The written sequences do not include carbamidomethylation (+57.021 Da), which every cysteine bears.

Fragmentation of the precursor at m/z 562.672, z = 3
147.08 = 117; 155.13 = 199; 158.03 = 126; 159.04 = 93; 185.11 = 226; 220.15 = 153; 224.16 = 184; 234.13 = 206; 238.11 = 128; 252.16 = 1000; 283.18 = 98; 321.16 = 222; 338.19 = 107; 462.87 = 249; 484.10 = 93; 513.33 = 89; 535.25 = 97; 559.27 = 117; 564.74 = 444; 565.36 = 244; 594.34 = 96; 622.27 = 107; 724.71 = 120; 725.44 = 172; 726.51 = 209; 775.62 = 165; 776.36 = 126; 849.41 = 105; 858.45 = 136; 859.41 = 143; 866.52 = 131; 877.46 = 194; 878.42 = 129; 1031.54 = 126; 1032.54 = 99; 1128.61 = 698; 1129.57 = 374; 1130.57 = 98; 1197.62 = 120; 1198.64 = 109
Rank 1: K[+8.0142]TPSK[+8.0142]PPAQLSPSVPK[+8.0142]
Chance of being right: 99%
Bond coverage: 8 of 15
Source protein: DNA repair protein XRCC1 (XRCC1, P18887)
Organism: Homo sapiens
Order taken from the database: P3-K5, P7-L10, P12-V14
Annotation: 155.13 is y1 | 220.15 is b2-H2O | 234.13 is y2-H2O | 238.11 is b2 | 252.16 is y2 | 535.25 is y5 | 564.74 is y11++ | 622.27 is y6 | 724.71 is y14++ | 775.62 is y15++ | 1031.54 is y10 | 1032.54 is y10 iso1 | 1128.61 is y11 | 1129.57 is y11 iso1

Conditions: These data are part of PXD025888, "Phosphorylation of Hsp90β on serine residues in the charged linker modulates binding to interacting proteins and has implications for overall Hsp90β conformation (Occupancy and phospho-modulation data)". Derived from Homo sapiens. Data were collected on Orbitrap Fusion. MS2 resolution: low (0.5 m/z tolerance).